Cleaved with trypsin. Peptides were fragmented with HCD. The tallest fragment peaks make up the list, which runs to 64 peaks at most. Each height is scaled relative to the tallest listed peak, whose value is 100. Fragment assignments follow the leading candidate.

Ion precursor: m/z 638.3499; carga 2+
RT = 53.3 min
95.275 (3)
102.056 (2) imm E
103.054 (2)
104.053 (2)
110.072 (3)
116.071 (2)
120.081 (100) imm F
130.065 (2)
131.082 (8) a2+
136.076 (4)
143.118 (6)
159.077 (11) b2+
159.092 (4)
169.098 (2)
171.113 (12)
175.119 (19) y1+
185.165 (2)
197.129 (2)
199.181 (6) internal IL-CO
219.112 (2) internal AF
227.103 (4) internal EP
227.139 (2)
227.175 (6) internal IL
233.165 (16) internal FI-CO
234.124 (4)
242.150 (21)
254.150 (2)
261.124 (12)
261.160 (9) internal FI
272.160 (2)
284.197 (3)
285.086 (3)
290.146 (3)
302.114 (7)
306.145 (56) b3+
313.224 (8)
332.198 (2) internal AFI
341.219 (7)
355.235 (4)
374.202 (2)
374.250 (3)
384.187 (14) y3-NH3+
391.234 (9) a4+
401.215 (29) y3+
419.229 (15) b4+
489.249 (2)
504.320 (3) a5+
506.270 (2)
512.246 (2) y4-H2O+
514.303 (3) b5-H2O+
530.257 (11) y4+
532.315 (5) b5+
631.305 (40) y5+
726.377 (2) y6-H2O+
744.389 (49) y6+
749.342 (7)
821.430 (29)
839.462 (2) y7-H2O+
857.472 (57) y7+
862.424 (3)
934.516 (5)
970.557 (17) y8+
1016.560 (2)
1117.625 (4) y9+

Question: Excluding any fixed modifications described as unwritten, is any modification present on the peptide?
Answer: No modifications to list.

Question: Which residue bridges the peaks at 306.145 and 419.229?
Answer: The two peaks differ by 113.084; this matches leucine or isoleucine (L/I), residue mass 113.084.

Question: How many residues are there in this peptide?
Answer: The peptide has 11 residues.

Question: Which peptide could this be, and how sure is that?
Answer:
1. SAFILLTEPER: secure
Probable second peptide in the scan: VAAVIPAFPYAR, 2+, precursor 637.87. Ions: 171.113 = b2+, 242.150 = b3+, 341.219 = b4+, 506.270 = y4+, 821.430 = y7+, 934.516 = y8+